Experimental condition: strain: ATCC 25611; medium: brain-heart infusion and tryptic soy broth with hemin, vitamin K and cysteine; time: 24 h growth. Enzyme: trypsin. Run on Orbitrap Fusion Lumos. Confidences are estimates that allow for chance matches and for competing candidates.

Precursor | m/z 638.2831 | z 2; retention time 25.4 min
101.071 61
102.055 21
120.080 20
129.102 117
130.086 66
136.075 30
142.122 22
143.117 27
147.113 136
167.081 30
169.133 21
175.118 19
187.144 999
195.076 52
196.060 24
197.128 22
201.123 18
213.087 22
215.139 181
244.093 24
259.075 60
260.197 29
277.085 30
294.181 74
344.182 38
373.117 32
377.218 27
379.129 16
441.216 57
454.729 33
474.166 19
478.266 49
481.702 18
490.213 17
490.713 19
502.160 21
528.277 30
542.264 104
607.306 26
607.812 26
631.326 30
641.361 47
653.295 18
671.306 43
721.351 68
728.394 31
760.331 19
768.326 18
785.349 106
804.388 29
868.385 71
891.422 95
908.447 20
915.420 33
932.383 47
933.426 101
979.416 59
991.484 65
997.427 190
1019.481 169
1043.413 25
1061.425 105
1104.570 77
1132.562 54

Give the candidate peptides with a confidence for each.
TIEM(ox)NETM(ox)FK
How sure: 99%

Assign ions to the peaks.
102.055 = imm(E); 120.080 = imm(F); 129.102 = y1-H2O; 130.086 = y1-NH3; 147.113 = y1; 187.144 = a2; 197.128 = b2-H2O; 215.139 = b2; 244.093 = internal NE; 259.075 = internal EM(ox)-H2O; 277.085 = internal EM(ox); 294.181 = y2; 344.182 = b3; 377.218 = y3-CH4SO; 441.216 = y3; 478.266 = y4-CH4SO; 542.264 = y4; 607.306 = y5-CH4SO; 653.295 = y5-H2O; 671.306 = y5; 721.351 = y6-CH4SO; 768.326 = y6-NH3; 785.349 = y6; 868.385 = y7-CH4SO; 932.383 = y7; 997.427 = y8-CH4SO; 1043.413 = y8-H2O; 1061.425 = y8

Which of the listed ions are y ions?
y1, y2, y3, y4, y5, y6, y7 and y8.

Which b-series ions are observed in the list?
b2 and b3.